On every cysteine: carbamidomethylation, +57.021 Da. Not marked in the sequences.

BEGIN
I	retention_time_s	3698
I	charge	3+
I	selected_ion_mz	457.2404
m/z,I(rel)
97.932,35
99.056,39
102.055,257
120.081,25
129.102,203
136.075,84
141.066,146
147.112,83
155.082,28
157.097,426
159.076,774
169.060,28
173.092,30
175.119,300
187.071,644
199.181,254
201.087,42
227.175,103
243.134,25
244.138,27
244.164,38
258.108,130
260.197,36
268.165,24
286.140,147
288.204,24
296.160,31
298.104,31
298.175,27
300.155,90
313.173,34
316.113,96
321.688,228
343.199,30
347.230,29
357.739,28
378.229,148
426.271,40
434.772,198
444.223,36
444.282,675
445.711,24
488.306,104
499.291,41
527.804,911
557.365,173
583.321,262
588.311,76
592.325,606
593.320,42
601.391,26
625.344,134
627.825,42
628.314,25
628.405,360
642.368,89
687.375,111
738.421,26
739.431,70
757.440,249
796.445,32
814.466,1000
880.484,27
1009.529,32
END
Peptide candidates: {"DAEGEILPVRDR": "99%"}
Modified residues: none | Formula: C57H96N18O21 | Calculated mass: 1368.6997 Da | Precursor mass error: -0.3 ppm | Share of listed intensity explained: 54% | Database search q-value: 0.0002 | Protein match: C2 domain-containing protein (NEMVEDRAFT_v1g98802, A7RZG6) | Species: Nematostella vectensis | Residues whose order the peaks leave open: D1-A2, P8-D11
Identified fragments: 175.12 = y1; 642.37 = y5; 321.69 = y5^2; 378.23 = y6^2; 434.77 = y7^2; 499.29 = y8^2; 527.80 = y9^2; 592.33 = y10^2; 187.07 = b2; 316.11 = b3; 625.34 = y5-NH3; 313.17 = y5-NH3^2; 738.42 = y6-NH3; 583.32 = y10-H2O^2; 169.06 = b2-H2O; 298.10 = b3-H2O; 159.08 = a2; 173.09 = internal AE-CO; 199.18 = internal IL-CO; 201.09 = internal AE; 227.18 = internal IL; 243.13 = internal EI; 258.11 = internal AEG; 300.16 = internal GEI; 102.06 = imm(E)
Looks chimeric with: VGEALPSIK, charge 2, m/z 457.27; its peaks: 147.11 = y1; 157.10 = b2; 260.20 = y2; 286.14 = b3; 347.23 = y3; 444.28 = y4; 557.37 = y5; 628.41 = y6; 757.44 = y7; 814.47 = y8

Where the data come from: In terms of species, the sample is from Nematostella vectensis. The peptides result from digestion with trypsin. MS/MS on Q Exactive, fragmentation by HCD.